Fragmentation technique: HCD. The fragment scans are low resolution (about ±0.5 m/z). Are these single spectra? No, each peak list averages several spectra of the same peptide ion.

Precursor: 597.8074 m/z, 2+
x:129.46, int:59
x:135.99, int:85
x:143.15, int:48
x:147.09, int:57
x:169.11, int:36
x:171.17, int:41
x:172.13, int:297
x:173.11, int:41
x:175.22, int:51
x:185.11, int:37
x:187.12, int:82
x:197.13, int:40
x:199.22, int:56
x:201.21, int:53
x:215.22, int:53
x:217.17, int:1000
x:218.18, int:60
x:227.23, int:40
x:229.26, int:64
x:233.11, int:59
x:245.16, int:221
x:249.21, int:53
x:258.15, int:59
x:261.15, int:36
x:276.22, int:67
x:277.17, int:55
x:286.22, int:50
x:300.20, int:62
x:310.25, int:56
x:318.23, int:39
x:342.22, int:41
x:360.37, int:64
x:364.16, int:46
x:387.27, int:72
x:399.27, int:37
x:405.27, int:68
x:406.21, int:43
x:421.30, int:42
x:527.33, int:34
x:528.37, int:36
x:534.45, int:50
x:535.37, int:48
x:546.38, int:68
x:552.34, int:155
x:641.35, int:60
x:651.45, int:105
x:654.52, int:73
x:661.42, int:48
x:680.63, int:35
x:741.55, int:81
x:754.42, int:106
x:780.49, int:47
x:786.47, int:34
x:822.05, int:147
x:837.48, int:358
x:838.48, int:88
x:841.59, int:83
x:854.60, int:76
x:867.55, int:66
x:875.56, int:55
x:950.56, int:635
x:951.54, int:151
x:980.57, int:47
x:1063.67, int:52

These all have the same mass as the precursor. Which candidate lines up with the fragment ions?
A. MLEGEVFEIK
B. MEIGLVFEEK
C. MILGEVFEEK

C
b and y ions matched in the spectrum: 5 for A, 7 for B and 10 for C.

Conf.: 0.99
Fragment assignments: y1 +K = 147.09 | y2 +E = 276.22 | y3 +E = 405.27 | y4 +F = 552.34 | y5 +V = 651.45 | y6 +E = 780.49 | y7 +G = 837.48 | y8 +L = 950.56 | y9 +I = 1063.67 | b2 +MI = 245.16 | y2-H2O = 258.15 | b2-H2O = 227.23 | a2 = 217.17 | y7 isotope = 838.48 | y8 isotope = 951.54